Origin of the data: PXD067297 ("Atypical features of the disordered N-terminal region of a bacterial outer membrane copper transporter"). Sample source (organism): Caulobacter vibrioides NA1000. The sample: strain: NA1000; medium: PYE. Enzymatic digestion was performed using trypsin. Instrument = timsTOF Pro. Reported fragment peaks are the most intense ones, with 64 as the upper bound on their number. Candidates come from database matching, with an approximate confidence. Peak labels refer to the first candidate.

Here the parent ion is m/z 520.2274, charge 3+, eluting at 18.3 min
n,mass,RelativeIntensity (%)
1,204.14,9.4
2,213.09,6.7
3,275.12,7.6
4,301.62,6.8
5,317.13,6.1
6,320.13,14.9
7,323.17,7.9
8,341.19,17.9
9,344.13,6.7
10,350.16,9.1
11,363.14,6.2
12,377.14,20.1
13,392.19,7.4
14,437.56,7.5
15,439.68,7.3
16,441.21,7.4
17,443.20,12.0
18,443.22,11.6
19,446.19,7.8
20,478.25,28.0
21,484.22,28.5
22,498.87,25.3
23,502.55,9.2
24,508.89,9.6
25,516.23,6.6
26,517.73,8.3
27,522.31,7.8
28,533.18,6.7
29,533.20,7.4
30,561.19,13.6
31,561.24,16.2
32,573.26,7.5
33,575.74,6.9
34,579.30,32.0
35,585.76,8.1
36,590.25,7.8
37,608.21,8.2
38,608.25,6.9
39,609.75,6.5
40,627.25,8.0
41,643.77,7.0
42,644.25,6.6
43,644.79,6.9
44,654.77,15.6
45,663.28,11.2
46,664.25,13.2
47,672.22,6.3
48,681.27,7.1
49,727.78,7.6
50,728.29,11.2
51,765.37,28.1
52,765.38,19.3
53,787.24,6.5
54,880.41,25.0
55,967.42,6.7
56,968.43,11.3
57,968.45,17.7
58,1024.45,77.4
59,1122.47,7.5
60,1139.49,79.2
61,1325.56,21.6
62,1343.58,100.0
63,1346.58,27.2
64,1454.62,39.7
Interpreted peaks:
m/z 341.19: y3
m/z 478.25: y4
m/z 579.30: y5
m/z 765.38: y6
m/z 880.41: y7
m/z 967.42: y8
m/z 484.22: y8^2+
m/z 1024.45: y9
m/z 1139.49: y10
m/z 643.77: y11^2+
m/z 1343.58: y12
m/z 609.75: b11^2+
m/z 1122.47: y10-NH3
m/z 561.24: y10-H2O^2+
m/z 1325.56: y12-H2O
m/z 663.28: y12-H2O^2+
m/z 1454.62: y13-NH3
m/z 320.13: internal-GFD
m/z 377.14: internal-GFDG
Suggested sequence: SQGFDGSDWTHHGK (near certain)
Modified residues: none
Theoretical neutral mass: 1557.6597 Da
Matched intensity: 56%
Protein match: Endodeoxyribonuclease RusA (rusA, A0A0H3C8F8)
Position in protein: 15-28
Organism: Caulobacter vibrioides
Neutral mass: 1557.660 Da
Stretches of unproven order: S1-Q2, H12-K14